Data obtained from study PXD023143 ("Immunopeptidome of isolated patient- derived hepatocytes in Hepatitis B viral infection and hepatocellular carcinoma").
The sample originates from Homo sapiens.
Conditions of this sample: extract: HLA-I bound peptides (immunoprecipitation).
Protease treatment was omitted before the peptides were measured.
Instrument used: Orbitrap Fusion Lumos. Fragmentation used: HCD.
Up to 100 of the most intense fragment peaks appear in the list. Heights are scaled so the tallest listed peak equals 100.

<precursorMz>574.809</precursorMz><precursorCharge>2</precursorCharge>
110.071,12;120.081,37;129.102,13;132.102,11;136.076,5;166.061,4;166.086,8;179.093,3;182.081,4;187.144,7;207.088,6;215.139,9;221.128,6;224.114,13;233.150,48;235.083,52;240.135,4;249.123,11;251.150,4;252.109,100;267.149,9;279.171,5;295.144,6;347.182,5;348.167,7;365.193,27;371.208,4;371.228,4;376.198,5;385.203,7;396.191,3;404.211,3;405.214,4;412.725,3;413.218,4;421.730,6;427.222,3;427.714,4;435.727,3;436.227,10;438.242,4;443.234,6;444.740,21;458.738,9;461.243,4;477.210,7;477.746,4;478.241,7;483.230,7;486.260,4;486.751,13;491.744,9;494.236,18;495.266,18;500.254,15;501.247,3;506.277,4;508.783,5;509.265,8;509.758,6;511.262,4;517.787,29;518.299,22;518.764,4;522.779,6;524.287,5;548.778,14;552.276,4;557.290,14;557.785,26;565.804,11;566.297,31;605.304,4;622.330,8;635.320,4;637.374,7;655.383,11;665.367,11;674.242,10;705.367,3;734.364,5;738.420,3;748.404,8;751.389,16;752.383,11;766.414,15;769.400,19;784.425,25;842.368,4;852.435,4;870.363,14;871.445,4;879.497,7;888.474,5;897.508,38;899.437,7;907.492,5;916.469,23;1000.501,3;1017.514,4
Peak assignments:
ion	m/z
H immonium	110.071
F immonium	120.081
y1	132.102
y2-18	215.139
internal FT-28	221.128
a2	224.114
y2	233.150
b2-17	235.083
internal FT	249.123
internal HL	251.150
b2	252.109
internal FF-28	267.149
internal FF	295.144
b3-18	347.182
b3-17	348.167
b3	365.193
internal LEK	371.228
b6-18^2+	376.198
b6^2+	385.203
internal FFT	396.191
internal EKF	405.214
b7^2+	458.738
b4-17	477.210
b4	494.236
b8-18^2+	500.254
y8-18^2+	508.783
b8^2+	509.265
y8^2+	517.787
internal LEKF	518.299
internal KFFT	524.287
p-18^2+	565.804
p-17^2+	566.297
b5-17	605.304
b5	622.330
y5-18	637.374
y5	655.383
b6-18	751.389
y6-18	766.414
b6	769.400
y6	784.425
y7-18	879.497
a7	888.474
y7	897.508
b7-17	899.437
b7	916.469
b8	1017.514
Top hit: NHLEKFFTL 99%
Modifications: none
Formula: C55H81N13O14
Monoisotopic mass: 1147.6026 Da
Backbone bonds with an ion: 8 of 8
Taxon: Homo sapiens
Observed mass: 1147.603 Da
Order not fixed by the main ion series: none